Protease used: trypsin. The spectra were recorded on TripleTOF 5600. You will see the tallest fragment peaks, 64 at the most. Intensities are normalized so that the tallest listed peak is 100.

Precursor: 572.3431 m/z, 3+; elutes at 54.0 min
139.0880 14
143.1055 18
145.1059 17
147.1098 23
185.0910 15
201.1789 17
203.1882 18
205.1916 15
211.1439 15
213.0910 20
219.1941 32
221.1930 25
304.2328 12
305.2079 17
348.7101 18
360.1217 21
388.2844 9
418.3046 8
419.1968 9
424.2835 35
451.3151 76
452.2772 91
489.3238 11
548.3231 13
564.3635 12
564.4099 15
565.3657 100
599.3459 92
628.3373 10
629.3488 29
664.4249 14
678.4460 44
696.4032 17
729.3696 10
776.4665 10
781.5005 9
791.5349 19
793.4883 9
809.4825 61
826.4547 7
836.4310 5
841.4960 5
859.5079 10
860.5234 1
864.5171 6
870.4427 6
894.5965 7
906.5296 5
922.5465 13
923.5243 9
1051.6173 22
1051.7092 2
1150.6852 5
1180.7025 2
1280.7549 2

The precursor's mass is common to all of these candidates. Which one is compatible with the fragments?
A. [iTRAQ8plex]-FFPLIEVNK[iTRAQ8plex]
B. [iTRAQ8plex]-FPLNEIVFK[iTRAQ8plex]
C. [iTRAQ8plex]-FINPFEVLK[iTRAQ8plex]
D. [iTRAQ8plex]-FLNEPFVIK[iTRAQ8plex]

A fits best.

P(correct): 90%
Fragment assignments: 211.1439 -> internal PL, 424.2835 -> a1, 451.3151 -> y1, 452.2772 -> b1, 565.3657 -> y2, 599.3459 -> b2, 664.4249 -> y3, 696.4032 -> b3, 809.4825 -> b4, 1051.6173 -> b6, 1150.6852 -> b7